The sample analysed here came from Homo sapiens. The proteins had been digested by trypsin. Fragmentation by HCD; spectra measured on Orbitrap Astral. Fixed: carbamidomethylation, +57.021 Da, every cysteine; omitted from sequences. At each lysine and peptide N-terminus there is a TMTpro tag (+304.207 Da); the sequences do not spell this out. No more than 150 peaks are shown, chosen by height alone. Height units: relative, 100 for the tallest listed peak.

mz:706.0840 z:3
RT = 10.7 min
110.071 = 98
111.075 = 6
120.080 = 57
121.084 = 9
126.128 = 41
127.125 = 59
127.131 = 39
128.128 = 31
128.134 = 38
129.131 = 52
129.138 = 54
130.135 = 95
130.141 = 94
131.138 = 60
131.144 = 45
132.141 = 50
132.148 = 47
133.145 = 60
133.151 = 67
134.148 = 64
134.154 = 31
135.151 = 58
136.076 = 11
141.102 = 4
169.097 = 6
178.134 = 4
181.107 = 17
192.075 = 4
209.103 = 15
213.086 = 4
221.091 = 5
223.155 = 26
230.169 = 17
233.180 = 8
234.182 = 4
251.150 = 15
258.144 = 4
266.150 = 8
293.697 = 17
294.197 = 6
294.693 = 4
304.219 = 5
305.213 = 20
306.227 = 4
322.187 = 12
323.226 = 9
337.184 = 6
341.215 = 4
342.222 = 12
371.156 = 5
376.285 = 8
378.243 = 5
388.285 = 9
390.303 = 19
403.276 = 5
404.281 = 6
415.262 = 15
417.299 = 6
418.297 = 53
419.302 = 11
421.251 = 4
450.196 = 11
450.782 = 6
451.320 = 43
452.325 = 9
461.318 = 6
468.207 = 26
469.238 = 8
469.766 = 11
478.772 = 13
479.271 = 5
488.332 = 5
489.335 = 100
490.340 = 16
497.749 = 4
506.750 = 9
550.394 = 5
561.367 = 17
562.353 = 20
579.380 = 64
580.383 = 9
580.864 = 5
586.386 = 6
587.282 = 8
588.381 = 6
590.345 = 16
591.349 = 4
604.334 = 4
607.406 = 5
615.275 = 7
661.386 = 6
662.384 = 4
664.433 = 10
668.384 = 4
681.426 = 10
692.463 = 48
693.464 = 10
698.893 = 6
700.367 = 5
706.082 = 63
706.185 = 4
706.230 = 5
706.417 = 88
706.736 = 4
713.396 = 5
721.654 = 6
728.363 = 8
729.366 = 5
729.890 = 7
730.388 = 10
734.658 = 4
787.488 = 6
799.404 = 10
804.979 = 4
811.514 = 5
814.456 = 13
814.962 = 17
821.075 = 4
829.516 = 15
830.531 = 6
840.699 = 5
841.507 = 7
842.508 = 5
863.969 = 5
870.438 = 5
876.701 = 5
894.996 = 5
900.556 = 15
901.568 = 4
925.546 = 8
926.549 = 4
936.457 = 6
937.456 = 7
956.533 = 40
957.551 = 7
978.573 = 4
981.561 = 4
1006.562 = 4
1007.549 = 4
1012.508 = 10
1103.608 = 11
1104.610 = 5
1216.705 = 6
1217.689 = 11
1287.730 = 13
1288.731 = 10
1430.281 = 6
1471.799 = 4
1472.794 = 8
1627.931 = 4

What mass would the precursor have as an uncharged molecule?
2115.230 Da [(m/z − 1.00728) × 3].

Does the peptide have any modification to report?
No modification to report.

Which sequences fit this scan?
* IAPPASDFLAHIQK (0.99)

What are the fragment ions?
[(489.335, "b2"), (110.071, "Imm-H"), (130.135, "tag reporter"), (130.141, "tag reporter"), (706.417, "precursor+++ isotope"), (133.151, "tag reporter"), (134.148, "tag reporter"), (579.380, "y2"), (706.082, "precursor+++"), (133.145, "tag reporter"), (131.138, "tag reporter"), (127.125, "tag reporter"), (135.151, "tag reporter"), (120.080, "Imm-F"), (129.138, "tag reporter"), (418.297, "b1"), (129.131, "tag reporter"), (132.141, "tag reporter"), (692.463, "y3"), (132.148, "tag reporter"), (131.144, "tag reporter"), (451.320, "y1"), (126.128, "tag reporter"), (956.533, "b7"), (127.131, "tag reporter"), (128.134, "tag reporter"), (128.128, "tag reporter"), (134.154, "tag reporter"), (468.207, "int PPASD"), (223.155, "int HI-CO"), (305.213, "whole tag"), (562.353, "y2-NH3"), (390.303, "a1"), (561.367, "y2-H2O"), (181.107, "int AH-CO"), (814.962, "y12++ isotope"), (490.340, "b2 isotope"), (251.150, "int HI"), (209.103, "int AH"), (829.516, "y4"), (415.262, "y4++"), (900.556, "y5"), (1287.730, "b10"), (814.456, "y12++"), (322.187, "int LAH"), (419.302, "b1 isotope"), (1103.608, "b8"), (693.464, "y3 isotope"), (1288.731, "b10 isotope"), (452.325, "y1 isotope"), (121.084, "Imm-F isotope"), (580.383, "y2 isotope"), (266.150, "int APP"), (615.275, "int PPASDF"), (841.507, "b6"), (450.782, "y5++"), (169.097, "int AP"), (111.075, "Imm-H isotope"), (1216.705, "b9"), (337.184, "int APPA"), (586.386, "b3"), (1104.610, "b8 isotope"), (811.514, "y4-H2O"), (371.156, "int PASD"), (580.864, "y7++"), (842.508, "b6 isotope"), (901.568, "y5 isotope"), (141.102, "int AP-CO"), (1627.931, "y12")]

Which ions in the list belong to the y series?
y1, y2, y3, y4, y5, y7 and y12.

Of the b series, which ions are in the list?
b1, b2, b3, b6, b7, b8, b9 and b10.